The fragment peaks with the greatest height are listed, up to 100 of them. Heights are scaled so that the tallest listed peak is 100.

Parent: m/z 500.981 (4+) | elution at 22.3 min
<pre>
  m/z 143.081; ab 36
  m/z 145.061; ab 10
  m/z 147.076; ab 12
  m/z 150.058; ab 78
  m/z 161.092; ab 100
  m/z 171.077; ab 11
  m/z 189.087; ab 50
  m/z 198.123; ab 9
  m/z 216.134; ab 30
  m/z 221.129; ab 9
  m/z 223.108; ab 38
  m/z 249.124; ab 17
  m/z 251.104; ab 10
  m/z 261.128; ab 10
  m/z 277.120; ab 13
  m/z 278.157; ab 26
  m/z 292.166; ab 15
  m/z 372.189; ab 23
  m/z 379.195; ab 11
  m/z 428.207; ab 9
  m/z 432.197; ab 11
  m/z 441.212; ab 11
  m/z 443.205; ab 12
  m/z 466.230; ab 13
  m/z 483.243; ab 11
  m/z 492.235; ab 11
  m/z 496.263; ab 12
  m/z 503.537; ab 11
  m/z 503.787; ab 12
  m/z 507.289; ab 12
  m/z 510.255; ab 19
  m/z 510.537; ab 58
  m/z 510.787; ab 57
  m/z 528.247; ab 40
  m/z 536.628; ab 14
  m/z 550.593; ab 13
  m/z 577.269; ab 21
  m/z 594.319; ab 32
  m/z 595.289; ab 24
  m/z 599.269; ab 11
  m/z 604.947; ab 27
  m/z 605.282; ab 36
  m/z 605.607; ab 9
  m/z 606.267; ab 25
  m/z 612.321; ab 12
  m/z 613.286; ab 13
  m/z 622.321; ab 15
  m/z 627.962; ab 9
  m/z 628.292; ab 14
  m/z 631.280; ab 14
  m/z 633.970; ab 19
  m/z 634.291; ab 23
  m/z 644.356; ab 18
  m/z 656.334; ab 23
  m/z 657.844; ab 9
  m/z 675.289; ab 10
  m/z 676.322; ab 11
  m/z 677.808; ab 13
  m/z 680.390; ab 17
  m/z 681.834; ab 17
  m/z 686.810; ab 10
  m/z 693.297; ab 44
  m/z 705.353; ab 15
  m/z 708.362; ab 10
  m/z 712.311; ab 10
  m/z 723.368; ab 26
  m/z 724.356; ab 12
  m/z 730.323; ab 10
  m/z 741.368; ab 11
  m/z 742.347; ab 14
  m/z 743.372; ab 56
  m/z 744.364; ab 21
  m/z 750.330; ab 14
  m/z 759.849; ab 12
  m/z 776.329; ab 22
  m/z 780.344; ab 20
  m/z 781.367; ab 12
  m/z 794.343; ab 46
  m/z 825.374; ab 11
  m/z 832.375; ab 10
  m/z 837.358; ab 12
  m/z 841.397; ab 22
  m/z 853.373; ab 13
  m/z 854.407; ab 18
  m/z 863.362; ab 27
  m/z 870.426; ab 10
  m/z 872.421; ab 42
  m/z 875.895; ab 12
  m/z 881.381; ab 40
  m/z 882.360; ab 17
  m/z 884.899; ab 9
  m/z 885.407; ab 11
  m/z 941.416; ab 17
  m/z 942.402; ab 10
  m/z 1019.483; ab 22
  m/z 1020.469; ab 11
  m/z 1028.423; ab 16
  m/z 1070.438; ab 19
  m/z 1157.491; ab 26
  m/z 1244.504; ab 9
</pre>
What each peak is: y1 150.058, y2 278.157, y3 441.212, y4 528.247, y5 656.334, y6 743.372, y6^2 372.189, y7 872.421, y8 1019.483, y8^2 510.255, y14^2 825.374, y14^3 550.593, y15^3 604.947, y16^3 633.970, b2 189.087, b7 794.343, b8 881.381, y2-NH3 261.128, y7-H2O 854.407, y7-NH3^2 428.207, y10-H2O^2 595.289, y13-NH3^2 759.849, y16-H2O^2 941.416, b2-H2O 171.077, b5-NH3 605.282, b7-H2O 776.329, b8-H2O 863.362, b8-H2O^2 432.197, b15-H2O^2 853.373, a2 161.092, int. SK-H2O 198.123, int. SK 216.134, int. TF-CO 221.129, int. SY-CO 223.108, int. TF 249.124, int. SY 251.104, int. FE 277.120, int. YK 292.166, int. KSY 379.195, int. NRGD 443.205, int. SKSY 466.230, int. KSYK 507.289, y6 isotope 744.364, y8 isotope 1020.469
Sequence: TSYNRGDSTFESKSYKM [secure]
Molecular formula: C85H129N23O31S | Monoisotopic mass: 1999.8946 Da | Intensity explained: 54% | Backbone bonds with an ion: 13 of 16 | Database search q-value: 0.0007 | Protein: Fibrinogen alpha chain (FGA, P02671) | Protein positions: 587-603 | Measured neutral mass: 1999.895 Da

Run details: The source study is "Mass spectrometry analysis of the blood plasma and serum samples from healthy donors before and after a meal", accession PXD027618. Source organism: Homo sapiens. Sample details: material: blood serum; clinical group: healthy; extract: endogenous peptides (below 10 kDa ultrafiltrate, C18 desalted). Enzyme: none (no digestion step). Instrument = Q Exactive HF.